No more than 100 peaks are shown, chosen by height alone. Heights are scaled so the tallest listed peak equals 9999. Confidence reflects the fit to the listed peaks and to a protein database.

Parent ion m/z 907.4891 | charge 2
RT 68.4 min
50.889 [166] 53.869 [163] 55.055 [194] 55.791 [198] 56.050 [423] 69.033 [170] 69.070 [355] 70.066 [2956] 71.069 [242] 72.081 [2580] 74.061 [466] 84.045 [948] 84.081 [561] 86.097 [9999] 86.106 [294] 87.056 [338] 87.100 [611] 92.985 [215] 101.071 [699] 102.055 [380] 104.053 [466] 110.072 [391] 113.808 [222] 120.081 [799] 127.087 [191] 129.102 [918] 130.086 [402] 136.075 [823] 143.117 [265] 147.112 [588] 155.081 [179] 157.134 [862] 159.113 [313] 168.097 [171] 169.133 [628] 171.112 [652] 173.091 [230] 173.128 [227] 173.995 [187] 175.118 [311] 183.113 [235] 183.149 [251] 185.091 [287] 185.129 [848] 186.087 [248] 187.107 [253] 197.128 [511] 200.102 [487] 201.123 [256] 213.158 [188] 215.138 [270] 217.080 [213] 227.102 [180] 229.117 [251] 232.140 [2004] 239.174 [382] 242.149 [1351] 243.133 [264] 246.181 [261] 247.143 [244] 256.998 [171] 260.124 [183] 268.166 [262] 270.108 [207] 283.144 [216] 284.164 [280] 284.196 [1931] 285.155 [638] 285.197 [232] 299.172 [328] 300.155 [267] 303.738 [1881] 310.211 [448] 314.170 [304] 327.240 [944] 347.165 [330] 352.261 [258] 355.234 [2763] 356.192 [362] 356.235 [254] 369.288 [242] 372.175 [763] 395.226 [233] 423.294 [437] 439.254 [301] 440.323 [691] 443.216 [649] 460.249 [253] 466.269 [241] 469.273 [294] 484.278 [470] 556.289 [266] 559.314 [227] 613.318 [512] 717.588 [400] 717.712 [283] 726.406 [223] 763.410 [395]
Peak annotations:
175.12 y1
232.14 y2
347.17 y3
460.25 y4
559.31 y5
763.41 y7
171.11 b2
284.20 b3
355.23 b4
726.41 b7
143.12 a2
327.24 a4
157.13 IA-CO internal
185.13 IA internal
201.12 ID-CO internal
213.16 VI internal
215.14 IE-CO internal
229.12 ID internal
242.15 GIA internal
243.13 IE internal
247.14 FV internal
270.11 PDG internal
314.17 AIE internal
372.18 IEE internal
443.22 AIEE internal
70.07 imm P
72.08 imm V
84.05 imm E-H2O
86.10 imm L/I
102.06 imm E
120.08 imm F
71.07 imm P iso1
87.10 imm L/I iso1
285.20 b3 iso1
356.24 b4 iso1
Best match: LGIAIEELPDGFVIDGR
Assignment confidence: 98%
Modified residues: none
Molecular formula: C82H132N20O26
Monoisotopic mass: 1812.9622 Da
Intensity explained: 61%
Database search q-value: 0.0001
Protein match: 3-phosphoshikimate 1-carboxyvinyltransferase (aroA, A0ABM9N036)
Residues: 355-371
Taxon: Fructobacillus tropaeoli
Stretches of unproven order: L1-G2, I5-E7, L8-D10, G11-F12

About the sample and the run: The sample comes from Fructobacillus tropaeoli. Recorded for this sample: strain: CRL 2034; material: cell-free extract; medium: MRSf; time: 24 h growth; extract: size-exclusion chromatography selenium peak fraction, trypsin digest. The digest was prepared with trypsin. These are HCD spectra acquired on Q Exactive HF.